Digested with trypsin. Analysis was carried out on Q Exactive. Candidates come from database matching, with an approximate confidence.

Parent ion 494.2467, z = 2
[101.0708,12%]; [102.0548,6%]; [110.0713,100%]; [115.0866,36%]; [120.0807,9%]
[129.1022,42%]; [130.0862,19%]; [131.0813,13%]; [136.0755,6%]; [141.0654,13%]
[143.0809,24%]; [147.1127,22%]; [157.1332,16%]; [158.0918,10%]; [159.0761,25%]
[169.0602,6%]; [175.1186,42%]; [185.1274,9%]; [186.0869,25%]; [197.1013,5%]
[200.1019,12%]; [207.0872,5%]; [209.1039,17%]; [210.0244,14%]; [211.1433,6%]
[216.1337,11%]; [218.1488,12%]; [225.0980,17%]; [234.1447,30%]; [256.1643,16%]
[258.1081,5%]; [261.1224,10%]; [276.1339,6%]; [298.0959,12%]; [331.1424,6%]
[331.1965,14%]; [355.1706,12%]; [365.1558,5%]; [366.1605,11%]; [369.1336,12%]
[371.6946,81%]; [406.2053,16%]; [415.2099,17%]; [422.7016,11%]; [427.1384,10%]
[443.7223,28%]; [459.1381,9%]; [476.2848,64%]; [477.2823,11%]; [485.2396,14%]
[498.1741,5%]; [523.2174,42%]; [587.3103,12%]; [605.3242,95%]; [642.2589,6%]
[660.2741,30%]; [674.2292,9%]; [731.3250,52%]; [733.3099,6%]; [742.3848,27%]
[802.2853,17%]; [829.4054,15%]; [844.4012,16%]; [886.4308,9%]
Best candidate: TGSHESTIR, 0.99
Modified residues: none
Elemental formula: C39H66N14O16
Calculated mass: 986.4781 Da
Intensity explained: 49%
Backbone bonds with an ion: 6 of 8
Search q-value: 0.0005
Peak labels: immonium E = 102.0548, immonium H = 110.0713, a2 = 131.0813, b2-H2O = 141.0654, y1-NH3 = 158.0918, b2 = 159.0761, y1 = 175.1186, internal SH-CO = 197.1013, internal SH-H2O = 207.0872, internal SH = 225.0980, b4-H2O = 365.1558, y6^2+ = 371.6946, y7-H2O^2+ = 406.2053, y7^2+ = 415.2099, y8^2+ = 443.7223, y4 = 476.2848, precursor-H2O^2+ = 485.2396, y5-H2O = 587.3103, y5 = 605.3242, y6 = 742.3848, y7 = 829.4054, y8 = 886.4308